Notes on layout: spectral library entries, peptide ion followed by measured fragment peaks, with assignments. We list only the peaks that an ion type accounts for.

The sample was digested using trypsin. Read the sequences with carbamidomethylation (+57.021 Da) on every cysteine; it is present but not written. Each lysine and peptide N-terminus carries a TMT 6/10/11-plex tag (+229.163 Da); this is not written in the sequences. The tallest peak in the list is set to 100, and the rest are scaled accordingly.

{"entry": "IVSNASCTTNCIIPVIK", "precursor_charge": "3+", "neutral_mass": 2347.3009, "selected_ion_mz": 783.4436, "masses": [133.043, 169.133, 183.149, 197.128, 198.087, 211.144, 216.098, 230.170, 246.127, 274.121, 275.081, 310.212, 315.259, 343.251, 376.127, 376.275, 388.165, 442.321, 489.359, 529.355, 588.428, 615.406, 643.396, 685.479, 714.434, 798.564, 801.465, 911.650, 933.500, 943.489, 961.497, 1062.542], "heights": [13, 17, 4, 14, 2, 3, 4, 36, 6, 4, 6, 4, 4, 10, 4, 52, 5, 12, 44, 7, 8, 2, 21, 100, 22, 13, 29, 3, 6, 4, 11, 7], "annotation": ["immonium C(cam)", "int. PV-CO", "int. IP-CO", "int. PV", "int. TN-H2O", "int. IP", "int. TN", "intact tag", "int. CI-CO", "int. CI", "int. NC", "int. IPV", "a1", "b1", "int. TNC", "y1", "int. NCI", "b2", "y2", "b3", "y3", "a4", "b4", "y4", "b5", "y5", "b6", "y6", "a7", "b7-H2O", "b7", "b8"]}
Confidence in the match: firm, 99%

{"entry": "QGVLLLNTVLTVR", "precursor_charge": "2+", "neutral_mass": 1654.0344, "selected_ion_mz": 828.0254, "masses": [112.087, 158.092, 173.128, 175.119, 197.128, 198.087, 201.123, 215.139, 216.098, 228.133, 230.170, 257.160, 270.181, 274.187, 330.233, 358.206, 358.228, 375.234, 387.256, 415.249, 486.323, 488.318, 514.317, 599.403, 627.401, 688.437, 740.484, 785.449, 802.476, 819.515, 853.567, 915.561, 967.608, 1028.641, 1050.645, 1068.655, 1141.727, 1149.718, 1240.798, 1297.817], "heights": [5, 12, 11, 54, 5, 7, 10, 5, 7, 12, 100, 8, 4, 5, 33, 6, 40, 5, 4, 45, 24, 7, 47, 4, 46, 4, 55, 5, 14, 16, 26, 17, 9, 16, 7, 10, 20, 4, 9, 32], "annotation": ["immonium R-NH3", "y1-NH3", "int. TV-CO", "y1", "int. LT-H2O", "int. NT-H2O", "int. TV", "int. LT", "int. NT", "int. LN", "intact tag", "y2-NH3", "int. GVL", "y2", "a1", "y3-NH3", "b1", "y3", "a2", "b2", "a3", "y4", "b3", "a4", "b4", "y6", "b5", "y7-NH3", "y7", "prec-NH3++", "b6", "y8", "b7", "y9", "b8-H2O", "b8", "y10", "b9-H2O", "y11", "y12"]}
Confidence in the match: firm, 99%

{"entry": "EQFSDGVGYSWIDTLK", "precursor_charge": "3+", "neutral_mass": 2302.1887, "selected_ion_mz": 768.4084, "masses": [120.081, 136.075, 159.091, 230.170, 320.159, 359.248, 376.275, 487.270, 489.359, 590.405, 687.422, 705.432, 721.366, 800.505, 818.515, 836.396, 875.402, 893.418, 964.486, 992.485, 1004.593, 1049.507, 1184.571, 1212.570, 1281.587, 1299.602], "heights": [21, 37, 50, 59, 3, 4, 100, 11, 16, 26, 5, 40, 3, 3, 15, 21, 4, 28, 9, 12, 4, 19, 6, 4, 9, 5], "annotation": ["immonium F", "immonium Y", "immonium W", "intact tag", "int. VGY", "y1-NH3", "y1", "b2", "y2", "y3", "y4-H2O", "y4", "b4", "y5-H2O", "y5", "b5", "b6-H2O", "b6", "y15-NH3++", "b7", "y6", "b8", "a9", "b9", "b10-H2O", "b10"]}
Confidence in the match: good, 90%

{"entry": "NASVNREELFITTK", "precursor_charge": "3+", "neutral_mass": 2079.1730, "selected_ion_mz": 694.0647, "masses": [120.081, 230.170, 316.217, 344.213, 359.251, 376.275, 415.249, 436.250, 477.321, 492.256, 502.281, 556.778, 565.291, 565.794, 578.370, 601.350, 621.835, 688.393, 691.453, 715.388, 751.910, 802.432, 838.519, 854.467, 868.987, 951.604, 1112.551], "heights": [48, 100, 5, 10, 5, 84, 7, 7, 25, 5, 13, 5, 12, 15, 50, 12, 6, 13, 19, 8, 7, 7, 22, 6, 6, 13, 12], "annotation": ["immonium F", "intact tag", "a1", "b1", "y1-NH3", "y1", "b2", "b6++", "y2", "b7-NH3++", "b3", "b8-NH3++", "b8++", "b8++ iso1", "y3", "b4", "b9++", "prec-NH3+++", "y4", "b5", "b11++", "b12++", "y5", "b6-NH3", "y13++", "y6", "b8-NH3"]}
Confidence in the match: firm, 99%